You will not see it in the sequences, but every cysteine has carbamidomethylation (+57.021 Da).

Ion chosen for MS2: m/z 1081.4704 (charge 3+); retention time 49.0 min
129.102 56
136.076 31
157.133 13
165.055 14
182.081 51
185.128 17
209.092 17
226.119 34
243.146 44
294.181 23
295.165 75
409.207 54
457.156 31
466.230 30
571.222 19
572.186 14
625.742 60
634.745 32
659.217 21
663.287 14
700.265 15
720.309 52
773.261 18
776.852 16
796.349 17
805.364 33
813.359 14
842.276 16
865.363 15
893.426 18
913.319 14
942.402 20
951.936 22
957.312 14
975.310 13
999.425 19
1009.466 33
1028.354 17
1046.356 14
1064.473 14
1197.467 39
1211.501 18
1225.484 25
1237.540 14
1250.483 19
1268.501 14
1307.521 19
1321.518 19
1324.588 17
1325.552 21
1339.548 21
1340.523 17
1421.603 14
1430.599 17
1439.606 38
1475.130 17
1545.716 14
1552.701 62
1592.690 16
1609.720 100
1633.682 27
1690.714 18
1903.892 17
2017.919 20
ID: NKPGGPM[+15.9949]DEGPDLDLGPPVDPDEDSDNSAIY - probable
PTMs: oxidation on M7
Theoretical neutral mass: 3241.3881 Da
Precursor mass error: +0.4 ppm
Matched intensity: 63%
Bond coverage: 14 of 30
Source protein: RNA-binding protein EWS (EWSR1, Q01844)
Protein positions: 334-364
Residues the ladder does not order: N1-K2, P3-D8, P11-D12, P17-V19, P21-D24, S25-A29
Peak assignments: imm(Y) at 136.076, int. AI-CO at 157.133, y1 at 182.081, int. AI at 185.128, b2-NH3 at 226.119, b2 at 243.146, int. PPV at 294.181, y2 at 295.165, int. PPVD at 409.207, int. DPDE at 457.156, int. PGGPM[+15.9949]D at 571.222, int. PDEDSD at 659.217, b14++ at 720.309, b15++ at 776.852, b16-H2O++ at 796.349, b16++ at 805.364, b8 at 813.359, b9 at 942.402, b10 at 999.425, b20++ at 1009.466, b12 at 1211.501, y11 at 1225.484, b24++ at 1237.540, b13 at 1324.588, y12 at 1340.523, b14-H2O at 1421.603, b28-NH3++ at 1430.599, b14 at 1439.606, b16-CH4SO at 1545.716, b15 at 1552.701, b16-NH3 at 1592.690, b16 at 1609.720, y15 at 1633.682, y16 at 1690.714, b20 at 2017.919

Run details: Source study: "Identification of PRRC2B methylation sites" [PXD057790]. The sample was obtained from Homo sapiens. The sample: strain: HEK 293T; extract: chymotrypsin digest. The enzyme used for digestion was chymotrypsin. Fragment spectra were generated by HCD and measured on Q Exactive.